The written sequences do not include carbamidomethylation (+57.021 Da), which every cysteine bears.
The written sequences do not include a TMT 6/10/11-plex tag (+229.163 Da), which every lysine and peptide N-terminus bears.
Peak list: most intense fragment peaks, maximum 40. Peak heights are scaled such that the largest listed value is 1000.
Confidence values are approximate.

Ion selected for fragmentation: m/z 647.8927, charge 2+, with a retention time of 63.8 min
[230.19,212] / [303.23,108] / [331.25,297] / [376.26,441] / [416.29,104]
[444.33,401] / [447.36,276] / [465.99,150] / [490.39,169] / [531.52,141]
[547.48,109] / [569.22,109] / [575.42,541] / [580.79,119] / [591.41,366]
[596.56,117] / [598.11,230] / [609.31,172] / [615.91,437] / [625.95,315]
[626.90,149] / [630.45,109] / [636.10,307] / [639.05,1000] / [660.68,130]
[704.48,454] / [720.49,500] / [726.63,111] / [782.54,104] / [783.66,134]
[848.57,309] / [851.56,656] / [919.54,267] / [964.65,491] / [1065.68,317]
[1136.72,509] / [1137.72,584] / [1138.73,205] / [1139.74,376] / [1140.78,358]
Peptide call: TLFEQAK (secure)
Precursor error: +0.8 ppm
Intensity explained: 52%
Backbone bonds with an ion: 6 of 6
From protein: Deformed epidermal autoregulatory factor 1 homolog (DEAF1, O75398)
Location: 472-478
Species: Homo sapiens
Measured neutral mass: 1293.771 Da
Residues whose order the peaks leave open: none
Annotated peaks: a1 (303.23), b1 (331.25), y1 (376.26), a2 (416.29), b2 (444.33), y2 (447.36), y3 (575.42), b3 (591.41), prec-H2O(2+) (639.05), y4 (704.48), b4 (720.49), b5 (848.57), y5 (851.56), b6 (919.54), y6 (964.65)

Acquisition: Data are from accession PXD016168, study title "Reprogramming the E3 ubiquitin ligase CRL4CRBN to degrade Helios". Source species: Homo sapiens. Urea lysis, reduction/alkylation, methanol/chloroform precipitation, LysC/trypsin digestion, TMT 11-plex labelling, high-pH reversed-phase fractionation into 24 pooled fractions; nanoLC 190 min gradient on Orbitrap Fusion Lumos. Recorded for this sample: run type: fraction series; strain: Jurkat; material: cells; health: T-cell acute lymphoblastic leukemia cell line; time: 4 hours; tmt channels: vehicle (DMSO) x3, ALV1 1 µM, ALV2 1 µM; fraction: 11. For digestion, trypsin was used. Fragmentation was carried out by CID, with Orbitrap Fusion Lumos as the instrument. The fragment scans are low resolution (about ±0.5 m/z).